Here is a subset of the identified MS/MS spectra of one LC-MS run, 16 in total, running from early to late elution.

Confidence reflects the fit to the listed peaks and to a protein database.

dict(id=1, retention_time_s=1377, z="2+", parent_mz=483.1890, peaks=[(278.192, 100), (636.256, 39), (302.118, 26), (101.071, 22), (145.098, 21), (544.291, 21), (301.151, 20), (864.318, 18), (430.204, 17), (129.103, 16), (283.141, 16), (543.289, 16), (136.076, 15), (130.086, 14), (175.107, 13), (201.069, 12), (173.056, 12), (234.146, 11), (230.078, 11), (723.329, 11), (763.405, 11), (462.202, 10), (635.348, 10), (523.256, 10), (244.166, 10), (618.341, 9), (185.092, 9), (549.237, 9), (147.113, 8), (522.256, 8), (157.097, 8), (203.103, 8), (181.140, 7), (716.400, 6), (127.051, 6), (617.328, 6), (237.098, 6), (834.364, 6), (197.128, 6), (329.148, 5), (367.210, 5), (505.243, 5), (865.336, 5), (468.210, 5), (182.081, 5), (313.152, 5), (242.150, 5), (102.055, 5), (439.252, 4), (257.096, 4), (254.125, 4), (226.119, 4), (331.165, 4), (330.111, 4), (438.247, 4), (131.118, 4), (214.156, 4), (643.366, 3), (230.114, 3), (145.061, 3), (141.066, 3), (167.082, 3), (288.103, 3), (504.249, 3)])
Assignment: TC[+125.0477]SSC[+125.0477]SK (probable)
Protein's organism: Homo sapiens
What each peak is: y1 (147.11), y2 (234.15), y3 (462.20), y4 (549.24), y5 (636.26), y6 (864.32), b2 (330.11), y1-18 (129.10), y1-17 (130.09), a2 (302.12)

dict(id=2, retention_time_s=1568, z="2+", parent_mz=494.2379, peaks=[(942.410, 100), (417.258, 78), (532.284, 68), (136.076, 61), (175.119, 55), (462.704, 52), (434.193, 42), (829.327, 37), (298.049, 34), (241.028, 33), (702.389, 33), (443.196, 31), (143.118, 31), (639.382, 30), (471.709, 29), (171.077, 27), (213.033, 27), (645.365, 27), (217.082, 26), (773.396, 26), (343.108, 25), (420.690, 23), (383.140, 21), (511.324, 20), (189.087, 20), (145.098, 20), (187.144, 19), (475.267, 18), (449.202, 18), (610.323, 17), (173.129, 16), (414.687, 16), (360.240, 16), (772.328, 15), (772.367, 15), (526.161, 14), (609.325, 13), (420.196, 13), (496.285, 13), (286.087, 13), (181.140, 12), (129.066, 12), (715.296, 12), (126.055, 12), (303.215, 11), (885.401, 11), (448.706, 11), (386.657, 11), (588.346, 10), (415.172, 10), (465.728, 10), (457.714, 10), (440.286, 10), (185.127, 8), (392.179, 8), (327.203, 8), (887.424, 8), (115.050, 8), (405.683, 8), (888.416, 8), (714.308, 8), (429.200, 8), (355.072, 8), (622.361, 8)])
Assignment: C[+125.0477]GGIDK[+114.0429]R (probable)
What each peak is: y1 (175.12), y2 (417.26), y3 (532.28), y4 (645.37), y5 (702.39), b2 (286.09), b3 (343.11)

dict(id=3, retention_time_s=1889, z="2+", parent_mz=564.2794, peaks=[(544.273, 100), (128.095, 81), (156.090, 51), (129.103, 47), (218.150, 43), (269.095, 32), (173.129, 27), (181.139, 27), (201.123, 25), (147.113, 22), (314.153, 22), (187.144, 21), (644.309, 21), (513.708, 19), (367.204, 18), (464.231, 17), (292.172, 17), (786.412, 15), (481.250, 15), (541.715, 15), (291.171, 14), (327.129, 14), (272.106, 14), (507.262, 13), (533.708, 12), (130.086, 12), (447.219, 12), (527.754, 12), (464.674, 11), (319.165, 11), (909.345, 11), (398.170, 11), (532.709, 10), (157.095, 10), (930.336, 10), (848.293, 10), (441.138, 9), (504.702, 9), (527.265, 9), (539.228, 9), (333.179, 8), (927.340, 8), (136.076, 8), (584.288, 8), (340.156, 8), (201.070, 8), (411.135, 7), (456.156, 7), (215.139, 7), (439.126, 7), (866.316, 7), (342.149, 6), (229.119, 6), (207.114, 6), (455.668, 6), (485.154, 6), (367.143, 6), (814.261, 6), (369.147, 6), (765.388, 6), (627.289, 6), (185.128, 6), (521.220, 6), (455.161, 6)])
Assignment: C[+125.0477]IK[+114.0429]PNDAK (probable)
Protein's organism: Homo sapiens
What each peak is: y1 (147.11), y2 (218.15), y3 (333.18), y4 (447.22), y5 (544.27), y6 (786.41), b2 (342.15), b3 (584.29), y1-18 (129.10), y1-17 (130.09), y2-17 (201.12), a1 (201.07), a2 (314.15), internal PND (327.13), internal PNDA (398.17)

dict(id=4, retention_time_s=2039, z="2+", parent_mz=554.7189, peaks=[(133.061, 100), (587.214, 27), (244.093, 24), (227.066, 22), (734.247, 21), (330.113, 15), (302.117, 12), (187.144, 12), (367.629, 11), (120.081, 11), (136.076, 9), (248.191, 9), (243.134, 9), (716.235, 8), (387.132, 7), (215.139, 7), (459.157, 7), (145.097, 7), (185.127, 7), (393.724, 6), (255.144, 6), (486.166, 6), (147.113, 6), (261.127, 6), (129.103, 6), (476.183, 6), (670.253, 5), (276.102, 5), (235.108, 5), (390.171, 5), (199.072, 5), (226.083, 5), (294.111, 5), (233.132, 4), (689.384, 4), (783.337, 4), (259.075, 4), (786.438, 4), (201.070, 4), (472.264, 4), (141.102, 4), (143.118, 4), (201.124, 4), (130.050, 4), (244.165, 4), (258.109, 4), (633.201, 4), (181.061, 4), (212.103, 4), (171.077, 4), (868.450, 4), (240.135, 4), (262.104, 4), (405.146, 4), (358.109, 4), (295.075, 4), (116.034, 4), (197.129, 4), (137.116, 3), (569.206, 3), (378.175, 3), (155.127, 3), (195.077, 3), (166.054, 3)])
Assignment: TC[+125.0477]EQM[+15.9949]LEN (probable)
Protein's organism: Homo sapiens
What each peak is: y1 (133.06), y2 (262.10), b2 (330.11), b3 (459.16), b4 (587.21), b5 (734.25), y1-17 (116.03), y2-18 (244.09), b4-18 (569.21), b5-64 (670.25), b5-18 (716.24), b6-64 (783.34), a2 (302.12), internal LE-28 (215.14), internal M[+15.9949]L-28 (233.13), internal LE (243.13), internal EQ (258.11), internal M[+15.9949]L (261.13), internal QM[+15.9949] (276.10), internal C[+125.0477]E (358.11), internal EQM[+15.9949]-18 (387.13), internal M[+15.9949]LE (390.17), internal EQM[+15.9949] (405.15), internal C[+125.0477]EQ (486.17), internal C[+125.0477]EQM[+15.9949] (633.20)

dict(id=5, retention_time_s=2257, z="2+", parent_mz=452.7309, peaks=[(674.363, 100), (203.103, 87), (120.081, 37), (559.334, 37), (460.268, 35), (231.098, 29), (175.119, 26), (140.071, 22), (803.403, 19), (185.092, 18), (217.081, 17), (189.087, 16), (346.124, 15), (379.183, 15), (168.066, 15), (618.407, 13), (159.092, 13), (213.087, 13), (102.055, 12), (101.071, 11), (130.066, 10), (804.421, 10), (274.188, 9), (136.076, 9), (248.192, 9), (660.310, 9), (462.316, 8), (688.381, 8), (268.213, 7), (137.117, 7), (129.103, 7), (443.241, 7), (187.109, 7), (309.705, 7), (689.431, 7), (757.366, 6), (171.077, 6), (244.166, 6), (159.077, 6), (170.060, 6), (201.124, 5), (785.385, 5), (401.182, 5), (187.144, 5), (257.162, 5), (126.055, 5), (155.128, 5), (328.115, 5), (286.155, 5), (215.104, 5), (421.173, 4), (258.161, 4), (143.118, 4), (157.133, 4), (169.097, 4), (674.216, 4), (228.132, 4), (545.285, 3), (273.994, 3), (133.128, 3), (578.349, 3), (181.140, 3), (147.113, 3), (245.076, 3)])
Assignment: TEDVWVR (secure)
Molecular formula: C40H61N11O13
Precursor error: +2.4 ppm
Bonds covered: 6 of 6
Protein's organism: Homo sapiens
Order not shown by the fragments: none
What each peak is: y1 (175.12), y2 (274.19), y3 (460.27), y4 (559.33), y5 (674.36), y6 (803.40), b2 (231.10), b3 (346.12), y2-17 (257.16), y3-17 (443.24), b2-18 (213.09), b3-18 (328.12), a2 (203.10), internal DV-28 (187.11), internal DV (215.10), internal ED-28 (217.08), internal ED (245.08), internal VW-28 (258.16), internal VW (286.16), internal DVW (401.18), immonium E (102.06), immonium W (159.09)

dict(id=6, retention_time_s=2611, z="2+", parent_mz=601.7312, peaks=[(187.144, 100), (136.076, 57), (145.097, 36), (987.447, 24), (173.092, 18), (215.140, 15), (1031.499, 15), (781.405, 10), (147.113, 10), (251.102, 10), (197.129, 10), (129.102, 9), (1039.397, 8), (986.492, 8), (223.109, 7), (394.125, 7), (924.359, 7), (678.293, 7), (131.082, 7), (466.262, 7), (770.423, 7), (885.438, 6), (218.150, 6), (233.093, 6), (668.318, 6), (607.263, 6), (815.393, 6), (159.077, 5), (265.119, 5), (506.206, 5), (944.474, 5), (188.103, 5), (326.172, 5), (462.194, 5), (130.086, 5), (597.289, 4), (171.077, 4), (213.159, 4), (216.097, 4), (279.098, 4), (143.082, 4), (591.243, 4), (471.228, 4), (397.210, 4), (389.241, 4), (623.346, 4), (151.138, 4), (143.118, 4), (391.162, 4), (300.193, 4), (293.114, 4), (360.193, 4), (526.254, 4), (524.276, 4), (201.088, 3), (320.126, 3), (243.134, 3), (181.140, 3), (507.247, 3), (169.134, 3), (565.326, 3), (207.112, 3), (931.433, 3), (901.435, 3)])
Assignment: YDDMATC[+125.0477]MK (probable)
Protein's organism: Homo sapiens
What each peak is: y1 (147.11), y3 (506.21), y4 (607.26), y5 (678.29), y7 (924.36), y8 (1039.40), b2 (279.10), b3 (394.13), y1-18 (129.10), y1-17 (130.09), a2 (251.10), immonium Y (136.08)

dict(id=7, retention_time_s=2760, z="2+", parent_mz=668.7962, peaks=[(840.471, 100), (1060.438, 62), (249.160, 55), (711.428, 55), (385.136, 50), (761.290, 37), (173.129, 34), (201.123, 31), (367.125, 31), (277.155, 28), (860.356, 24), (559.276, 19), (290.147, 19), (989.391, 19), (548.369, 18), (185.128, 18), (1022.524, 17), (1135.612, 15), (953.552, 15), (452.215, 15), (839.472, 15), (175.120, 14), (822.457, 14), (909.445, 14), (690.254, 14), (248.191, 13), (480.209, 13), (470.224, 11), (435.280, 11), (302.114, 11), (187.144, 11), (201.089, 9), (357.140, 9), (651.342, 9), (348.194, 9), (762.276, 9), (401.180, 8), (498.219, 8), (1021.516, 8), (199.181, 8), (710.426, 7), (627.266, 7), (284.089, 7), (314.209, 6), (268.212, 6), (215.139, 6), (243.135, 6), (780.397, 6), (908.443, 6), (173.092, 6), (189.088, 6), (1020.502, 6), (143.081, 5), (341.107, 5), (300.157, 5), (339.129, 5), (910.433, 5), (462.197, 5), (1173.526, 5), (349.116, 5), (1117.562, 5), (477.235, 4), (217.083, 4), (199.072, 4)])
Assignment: YLAEVAC[+125.0477]GDDR (probable)
Protein's organism: Homo sapiens
What each peak is: y1 (175.12), y2 (290.15), y4 (462.20), y5 (690.25), y6 (761.29), y7 (860.36), y9 (1060.44), y10 (1173.53), b2 (277.16), b3 (348.19), b4 (477.24), a2 (249.16), internal AEV (300.16)

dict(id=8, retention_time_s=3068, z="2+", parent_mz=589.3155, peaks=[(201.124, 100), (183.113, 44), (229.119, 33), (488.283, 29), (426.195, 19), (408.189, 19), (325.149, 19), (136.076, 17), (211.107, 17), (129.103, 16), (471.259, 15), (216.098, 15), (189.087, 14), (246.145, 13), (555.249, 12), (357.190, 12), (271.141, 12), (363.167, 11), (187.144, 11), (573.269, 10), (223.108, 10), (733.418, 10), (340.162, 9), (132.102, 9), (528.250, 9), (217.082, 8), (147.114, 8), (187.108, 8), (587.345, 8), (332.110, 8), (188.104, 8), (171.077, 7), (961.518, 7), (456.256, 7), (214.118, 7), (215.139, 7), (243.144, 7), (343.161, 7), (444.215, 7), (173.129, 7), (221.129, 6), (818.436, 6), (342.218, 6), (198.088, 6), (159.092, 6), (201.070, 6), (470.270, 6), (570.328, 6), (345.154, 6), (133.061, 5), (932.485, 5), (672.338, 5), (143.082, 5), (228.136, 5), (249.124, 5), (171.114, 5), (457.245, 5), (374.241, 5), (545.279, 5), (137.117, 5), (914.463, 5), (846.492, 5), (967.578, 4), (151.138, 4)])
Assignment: EVNTFVK(+114.04)NL (secure)
Molecular formula: C52H84N14O17
Precursor error: +2.2 ppm
Bonds covered: 5 of 8
Protein's organism: Homo sapiens
Order not shown by the fragments: E1-V2, T4-V6
What each peak is: y1 (132.10), y2 (246.15), y3 (488.28), b2 (229.12), b3 (343.16), b7 (932.49), y2-18 (228.14), y3-18 (470.27), y3-17 (471.26), y4-17 (570.33), y6-17 (818.44), b2-18 (211.11), b3-18 (325.15), b4-18 (426.20), b5-18 (573.27), b6-18 (672.34), a2 (201.12), internal NT-28 (188.10), internal NT-18 (198.09), internal VN (214.12), internal NT (216.10), internal TF-28 (221.13), internal TF (249.12), internal NTF-18 (345.15), internal K(+114.04)N (357.19), internal NTF (363.17), internal VK(+114.04)N (456.26)

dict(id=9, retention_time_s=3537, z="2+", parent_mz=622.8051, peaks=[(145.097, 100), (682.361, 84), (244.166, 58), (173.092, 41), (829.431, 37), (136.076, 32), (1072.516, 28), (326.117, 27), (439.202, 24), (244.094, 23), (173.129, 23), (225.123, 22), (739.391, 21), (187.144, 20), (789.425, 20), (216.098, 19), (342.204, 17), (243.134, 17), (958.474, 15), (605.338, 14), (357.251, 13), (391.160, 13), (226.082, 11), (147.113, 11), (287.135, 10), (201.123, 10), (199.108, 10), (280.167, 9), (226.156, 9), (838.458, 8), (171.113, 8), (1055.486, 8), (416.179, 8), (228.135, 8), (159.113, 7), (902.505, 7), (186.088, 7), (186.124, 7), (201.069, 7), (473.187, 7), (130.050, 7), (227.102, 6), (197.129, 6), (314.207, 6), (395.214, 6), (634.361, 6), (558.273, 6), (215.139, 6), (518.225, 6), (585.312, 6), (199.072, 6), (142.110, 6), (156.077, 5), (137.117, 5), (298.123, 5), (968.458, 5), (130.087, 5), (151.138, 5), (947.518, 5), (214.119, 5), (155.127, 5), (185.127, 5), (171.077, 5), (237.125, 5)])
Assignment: TANEFPC[+125.0477]LPK (probable)
What each peak is: y1 (147.11), y2 (244.17), y3 (357.25), y4 (585.31), y5 (682.36), y6 (829.43), y7 (958.47), y8 (1072.52), b2 (173.09), b3 (287.14), b4 (416.18), y1-17 (130.09), y2-18 (226.16), y8-17 (1055.49), a2 (145.10), internal AN (186.09), internal NE-28 (216.10), internal NE-18 (226.08), internal NE (244.09), internal PC[+125.0477]-28 (298.12), internal PC[+125.0477] (326.12), internal NEF (391.16), internal PC[+125.0477]L (439.20), internal FPC[+125.0477] (473.19)

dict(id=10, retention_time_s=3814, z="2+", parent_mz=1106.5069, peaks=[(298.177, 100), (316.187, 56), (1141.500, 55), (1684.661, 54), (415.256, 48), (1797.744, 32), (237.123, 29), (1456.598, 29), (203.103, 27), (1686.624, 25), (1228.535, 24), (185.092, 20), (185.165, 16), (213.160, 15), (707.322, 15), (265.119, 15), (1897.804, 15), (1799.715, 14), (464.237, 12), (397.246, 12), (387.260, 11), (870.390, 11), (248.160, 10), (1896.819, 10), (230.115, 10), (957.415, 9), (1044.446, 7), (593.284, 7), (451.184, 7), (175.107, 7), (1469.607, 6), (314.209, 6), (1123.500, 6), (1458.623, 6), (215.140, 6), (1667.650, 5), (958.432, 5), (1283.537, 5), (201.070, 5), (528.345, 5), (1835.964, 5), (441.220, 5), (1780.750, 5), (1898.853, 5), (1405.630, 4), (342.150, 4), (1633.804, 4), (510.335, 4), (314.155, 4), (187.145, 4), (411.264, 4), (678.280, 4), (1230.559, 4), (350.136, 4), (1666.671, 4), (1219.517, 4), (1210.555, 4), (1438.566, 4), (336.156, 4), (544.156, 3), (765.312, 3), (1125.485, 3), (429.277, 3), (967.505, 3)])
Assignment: TTIVIC[+125.0477]C[+125.0477]SPSSYNESETK (probable)
Protein's organism: Homo sapiens
What each peak is: y2 (248.16), y4 (464.24), y5 (593.28), y6 (707.32), y7 (870.39), y8 (957.42), y9 (1044.45), y10 (1141.50), y11 (1228.54), y12 (1456.60), y13 (1684.66), y14 (1797.74), y15 (1896.82), b2 (203.10), b3 (316.19), b4 (415.26), b5 (528.35), y10-18 (1123.50), y12-18 (1438.57), y13-17 (1667.65), b2-18 (185.09), b3-18 (298.18), b4-18 (397.25), b5-18 (510.34), a2 (175.11), a4 (387.26), internal IV-28 (185.17), internal TI-28 (187.15), internal IV (213.16), internal TI (215.14), internal IC[+125.0477]-28 (314.16), internal TIV (314.21), internal IC[+125.0477] (342.15), internal VIC[+125.0477] (441.22), internal C[+125.0477]C[+125.0477]S (544.16)

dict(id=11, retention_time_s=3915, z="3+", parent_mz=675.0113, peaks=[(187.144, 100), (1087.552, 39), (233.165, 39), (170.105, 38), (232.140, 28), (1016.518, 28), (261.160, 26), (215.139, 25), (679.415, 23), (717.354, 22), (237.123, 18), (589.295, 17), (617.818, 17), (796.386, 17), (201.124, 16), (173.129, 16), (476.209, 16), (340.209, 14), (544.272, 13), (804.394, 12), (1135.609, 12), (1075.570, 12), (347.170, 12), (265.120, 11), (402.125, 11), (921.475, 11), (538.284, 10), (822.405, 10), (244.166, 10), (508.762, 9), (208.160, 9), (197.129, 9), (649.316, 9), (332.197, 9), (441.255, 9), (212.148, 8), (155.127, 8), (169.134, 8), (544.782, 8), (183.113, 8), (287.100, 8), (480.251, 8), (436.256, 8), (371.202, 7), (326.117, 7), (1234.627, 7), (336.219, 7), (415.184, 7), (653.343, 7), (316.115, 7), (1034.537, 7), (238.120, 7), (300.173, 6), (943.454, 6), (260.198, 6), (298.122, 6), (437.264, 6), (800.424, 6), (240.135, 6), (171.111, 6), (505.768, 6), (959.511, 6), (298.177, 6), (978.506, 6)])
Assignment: TYITDPVSAPC[+125.0477]APPLQPK (probable)
Protein's organism: Homo sapiens
What each peak is: y2 (244.17), y6 (679.42), y6^2 (340.21), y8 (978.51), y9 (1075.57), y9^2 (538.28), b2 (265.12), a2 (237.12)

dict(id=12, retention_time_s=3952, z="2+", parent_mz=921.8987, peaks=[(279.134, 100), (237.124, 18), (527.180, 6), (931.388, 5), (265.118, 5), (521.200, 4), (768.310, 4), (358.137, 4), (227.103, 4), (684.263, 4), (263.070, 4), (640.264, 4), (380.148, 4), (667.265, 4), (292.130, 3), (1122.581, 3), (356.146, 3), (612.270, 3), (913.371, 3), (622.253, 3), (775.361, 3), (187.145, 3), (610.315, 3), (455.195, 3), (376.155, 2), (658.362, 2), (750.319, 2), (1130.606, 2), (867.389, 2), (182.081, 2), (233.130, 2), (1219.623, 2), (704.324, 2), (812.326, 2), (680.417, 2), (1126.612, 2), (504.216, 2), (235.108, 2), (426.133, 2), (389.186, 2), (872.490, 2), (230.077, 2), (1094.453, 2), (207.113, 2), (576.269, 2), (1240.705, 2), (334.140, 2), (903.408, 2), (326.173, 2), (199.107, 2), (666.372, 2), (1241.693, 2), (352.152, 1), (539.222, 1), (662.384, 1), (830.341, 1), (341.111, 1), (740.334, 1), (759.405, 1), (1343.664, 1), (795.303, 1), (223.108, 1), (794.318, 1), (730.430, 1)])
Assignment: TYDM(+15.99)IQYYQNDIPY (secure)
Molecular formula: C84H115N17O28S
Precursor error: +0.6 ppm
Bonds covered: 8 of 13
Protein's organism: Homo sapiens
Order not shown by the fragments: T1-Y2, Q6-Y7, Q9-I12
What each peak is: y1 (182.08), y2 (279.13), b2 (265.12), b3 (380.15), b4 (527.18), b5 (640.26), b7 (931.39), b8 (1094.45), b5-64 (576.27), b5-18 (622.25), b6-64 (704.32), b6-18 (750.32), b7-64 (867.39), a2 (237.12), a3 (352.15), a5 (612.27), internal ND (230.08), internal DM(+15.99) (263.07), internal QY (292.13), internal DIP (326.17), internal QND (358.14), internal DM(+15.99)I (376.16), internal M(+15.99)IQ (389.19), internal YDM(+15.99) (426.13), internal QYY (455.20), internal DM(+15.99)IQ (504.22), internal YQND (521.20)

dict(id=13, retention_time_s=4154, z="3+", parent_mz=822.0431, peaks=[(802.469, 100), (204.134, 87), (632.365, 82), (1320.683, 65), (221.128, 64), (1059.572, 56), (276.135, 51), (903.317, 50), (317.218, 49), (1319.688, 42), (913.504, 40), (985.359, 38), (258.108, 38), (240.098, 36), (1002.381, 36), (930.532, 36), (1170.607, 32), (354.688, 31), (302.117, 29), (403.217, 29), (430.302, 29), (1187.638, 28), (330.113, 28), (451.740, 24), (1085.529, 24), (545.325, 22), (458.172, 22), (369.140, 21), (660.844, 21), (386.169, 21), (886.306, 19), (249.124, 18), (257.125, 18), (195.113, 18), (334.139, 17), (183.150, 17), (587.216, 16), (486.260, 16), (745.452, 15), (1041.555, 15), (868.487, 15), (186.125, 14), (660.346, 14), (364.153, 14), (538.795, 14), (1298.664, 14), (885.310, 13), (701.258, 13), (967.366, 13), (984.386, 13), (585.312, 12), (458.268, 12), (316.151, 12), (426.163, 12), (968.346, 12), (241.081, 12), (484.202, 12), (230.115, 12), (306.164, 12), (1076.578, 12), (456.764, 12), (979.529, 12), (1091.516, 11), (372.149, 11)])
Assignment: TC[+125.0477]QENSDVFQQEQGISDLLGK (probable)
Protein's organism: Homo sapiens
What each peak is: y2 (204.13), y3 (317.22), y4 (430.30), y5 (545.33), y6 (632.37), y7 (745.45), y8 (802.47), y9 (930.53), y10 (1059.57), y11 (1187.64), b2 (330.11), b3 (458.17), b4 (587.22), b5 (701.26), b7 (903.32), b8 (1002.38), y2-18 (186.13), y9-17 (913.50), y9-18^2 (456.76), y10-18 (1041.56), y11-17 (1170.61), y11-18^2 (585.31), y12-17 (1298.66), b7-18 (885.31), b8-18 (984.39), b8-17 (985.36), a2 (302.12), internal QE-28 (230.12), internal QE-18 (240.10), internal QQ (257.13), internal QE (258.11), internal FQ (276.14), internal ISD (316.15), internal QQE (386.17)

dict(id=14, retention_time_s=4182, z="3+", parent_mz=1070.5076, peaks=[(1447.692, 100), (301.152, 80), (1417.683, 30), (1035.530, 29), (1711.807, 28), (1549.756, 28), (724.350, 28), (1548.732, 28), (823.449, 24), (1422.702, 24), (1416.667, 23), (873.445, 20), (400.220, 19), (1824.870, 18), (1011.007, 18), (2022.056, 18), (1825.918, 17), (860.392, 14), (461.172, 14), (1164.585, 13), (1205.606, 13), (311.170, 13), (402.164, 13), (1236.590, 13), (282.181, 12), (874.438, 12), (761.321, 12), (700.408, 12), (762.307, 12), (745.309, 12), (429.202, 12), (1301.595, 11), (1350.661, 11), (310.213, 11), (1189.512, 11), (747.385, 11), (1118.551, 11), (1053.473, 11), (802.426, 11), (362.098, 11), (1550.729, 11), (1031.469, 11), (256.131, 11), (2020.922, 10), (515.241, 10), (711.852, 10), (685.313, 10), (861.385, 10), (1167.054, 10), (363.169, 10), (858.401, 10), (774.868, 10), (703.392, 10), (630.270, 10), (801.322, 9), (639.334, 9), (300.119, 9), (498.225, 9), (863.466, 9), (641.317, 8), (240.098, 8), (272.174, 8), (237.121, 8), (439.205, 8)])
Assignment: SNVVDDMVQSNPVLYTPGEEPDHC[+125.0477]VVIK (probable)
Protein's organism: Homo sapiens
What each peak is: y6 (823.45), y8 (1035.53), y9 (1164.59), y11 (1350.66), y12 (1447.69), y12^2 (724.35), y13 (1548.73), y13^2 (774.87), y14 (1711.81), y15 (1824.87), y17^2 (1011.01), b3 (301.15), b4 (400.22), b5 (515.24), b6 (630.27), b7 (761.32), b8 (860.39), b11 (1189.51), y20-17^2 (1167.05), b5-17 (498.23), internal TPG (256.13), internal PVL (310.21), internal NPV (311.17), internal VVDD (429.20), internal VDDM (461.17)

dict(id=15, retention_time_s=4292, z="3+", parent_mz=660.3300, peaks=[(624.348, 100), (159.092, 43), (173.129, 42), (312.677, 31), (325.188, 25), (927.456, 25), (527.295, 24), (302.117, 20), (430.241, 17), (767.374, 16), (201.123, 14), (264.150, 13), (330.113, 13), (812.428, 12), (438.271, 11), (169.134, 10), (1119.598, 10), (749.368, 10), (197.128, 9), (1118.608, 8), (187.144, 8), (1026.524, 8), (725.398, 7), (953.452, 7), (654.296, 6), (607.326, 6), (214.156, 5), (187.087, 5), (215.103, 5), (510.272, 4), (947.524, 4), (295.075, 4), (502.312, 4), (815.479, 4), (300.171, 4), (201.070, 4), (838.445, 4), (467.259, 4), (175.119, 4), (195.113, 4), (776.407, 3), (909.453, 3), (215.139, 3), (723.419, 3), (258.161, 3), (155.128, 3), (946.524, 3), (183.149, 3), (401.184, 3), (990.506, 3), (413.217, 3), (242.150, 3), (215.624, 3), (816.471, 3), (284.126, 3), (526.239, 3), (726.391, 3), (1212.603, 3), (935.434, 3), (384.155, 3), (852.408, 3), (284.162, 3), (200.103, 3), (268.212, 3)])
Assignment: TC[+125.0477]PVQLWVDSTPPPGTR (probable)
Protein's organism: Homo sapiens
What each peak is: y1 (175.12), y4 (430.24), y4^2 (215.62), y5 (527.30), y5^2 (264.15), y6 (624.35), y6^2 (312.68), y7 (725.40), y8 (812.43), y9 (927.46), y10 (1026.52), y11 (1212.60), b2 (330.11), b4 (526.24), b5 (654.30), b6 (767.37), b7 (953.45), y4-17 (413.22), y5-17 (510.27), y6-17 (607.33), y9-18 (909.45), b6-18 (749.37), a2 (302.12), internal PV-28 (169.13), internal PP (195.11), internal PV (197.13), internal QL-28 (214.16), internal VD (215.10), internal QL (242.15), internal LW (300.17), internal PVQ (325.19), internal WVD (401.18), internal PVQL (438.27), internal PVQLWV (723.42), immonium W (159.09)

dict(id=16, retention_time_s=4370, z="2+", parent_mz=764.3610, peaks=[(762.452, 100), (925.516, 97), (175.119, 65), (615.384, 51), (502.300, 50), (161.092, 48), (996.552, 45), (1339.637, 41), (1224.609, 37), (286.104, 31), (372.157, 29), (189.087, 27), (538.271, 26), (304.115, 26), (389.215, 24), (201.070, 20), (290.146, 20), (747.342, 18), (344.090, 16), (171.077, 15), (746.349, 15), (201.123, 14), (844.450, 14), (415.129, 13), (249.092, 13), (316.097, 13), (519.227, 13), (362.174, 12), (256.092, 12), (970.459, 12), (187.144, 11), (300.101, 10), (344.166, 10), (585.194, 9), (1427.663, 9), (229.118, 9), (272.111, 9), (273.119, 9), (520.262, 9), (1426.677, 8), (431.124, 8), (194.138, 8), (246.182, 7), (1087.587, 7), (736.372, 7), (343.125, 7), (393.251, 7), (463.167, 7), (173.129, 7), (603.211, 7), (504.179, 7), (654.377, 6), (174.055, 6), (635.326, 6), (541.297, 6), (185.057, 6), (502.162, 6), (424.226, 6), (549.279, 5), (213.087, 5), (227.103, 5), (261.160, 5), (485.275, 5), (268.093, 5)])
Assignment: TSDC[+125.0477]AYFILVDR (probable)
Protein's organism: Homo sapiens
What each peak is: y1 (175.12), y2 (290.15), y3 (389.22), y4 (502.30), y5 (615.38), y6 (762.45), y7 (925.52), y8 (996.55), y9 (1224.61), y10 (1339.64), y11 (1426.68), b2 (189.09), b3 (304.12), b5 (603.21), y2-17 (273.12), y4-17 (485.28), b2-18 (171.08), b3-18 (286.10), b5-18 (585.19), a2 (161.09), internal FI (261.16), internal C[+125.0477]A (300.10), internal DC[+125.0477]-28 (316.10), internal DC[+125.0477] (344.09), internal DC[+125.0477]A (415.13), internal YFI (424.23), internal SDC[+125.0477] (431.12), internal C[+125.0477]AY (463.17), internal SDC[+125.0477]A (502.16)

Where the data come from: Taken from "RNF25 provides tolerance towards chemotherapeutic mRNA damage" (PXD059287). The material is from Homo sapiens. Recorded for this sample: strain: HAP1; material: cells; dose: 5 µM; time: 4 hours; extract: diGly (ubiquitin remnant) peptide enrichment. Proteolysis: trypsin. Instrument used: Q Exactive Plus. Fragmentation used: HCD.